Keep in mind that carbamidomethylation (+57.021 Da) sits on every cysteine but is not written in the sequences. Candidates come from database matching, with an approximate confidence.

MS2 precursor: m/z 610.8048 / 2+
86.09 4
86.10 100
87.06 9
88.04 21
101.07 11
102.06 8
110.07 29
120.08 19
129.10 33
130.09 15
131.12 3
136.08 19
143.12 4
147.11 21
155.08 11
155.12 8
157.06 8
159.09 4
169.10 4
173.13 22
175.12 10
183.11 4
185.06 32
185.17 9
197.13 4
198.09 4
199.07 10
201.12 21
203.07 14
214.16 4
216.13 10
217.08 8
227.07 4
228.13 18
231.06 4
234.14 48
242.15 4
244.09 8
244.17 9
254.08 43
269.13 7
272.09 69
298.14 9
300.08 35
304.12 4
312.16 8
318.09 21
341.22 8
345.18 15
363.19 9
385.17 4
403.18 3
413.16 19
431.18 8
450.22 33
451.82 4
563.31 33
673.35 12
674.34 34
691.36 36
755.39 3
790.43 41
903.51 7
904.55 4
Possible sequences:
1. DSS[Formyl]LVQLSESK (prob. 80%)
Measured neutral mass: 1219.595 Da
Marked peaks: 86.10 imm(L/I) | 88.04 a1 | 101.07 imm(Q) | 102.06 imm(E) | 129.10 y1-H2O | 130.09 y1-NH3 | 147.11 y1 | 173.13 internal-LS-CO | 183.11 internal-LS-H2O | 185.06 b2-H2O | 199.07 internal-SE-H2O | 201.12 internal-LS | 203.07 b2 | 214.16 internal-QL-CO | 216.13 y2-H2O | 217.08 internal-SE | 228.13 internal-VQ | 234.14 y2 | 242.15 internal-QL | 300.08 b3-H2O | 304.12 internal-SES | 318.09 b3 | 341.22 internal-LVQ | 345.18 y3-H2O | 363.19 y3 | 403.18 a4 | 413.16 b4-H2O | 431.18 b4 | 450.22 y4 | 563.31 y5 | 673.35 y6-H2O | 674.34 y6-NH3 | 691.36 y6 | 790.43 y7 | 903.51 y8

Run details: Organism of origin: Homo sapiens. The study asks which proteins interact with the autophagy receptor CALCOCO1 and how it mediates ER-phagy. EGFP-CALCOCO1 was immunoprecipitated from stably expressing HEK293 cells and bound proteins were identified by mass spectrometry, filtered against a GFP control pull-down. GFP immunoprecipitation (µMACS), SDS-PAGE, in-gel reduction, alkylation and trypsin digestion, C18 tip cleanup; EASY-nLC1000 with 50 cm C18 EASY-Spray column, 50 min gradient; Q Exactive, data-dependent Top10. Proteolysis: trypsin. Setup: Q Exactive, HCD.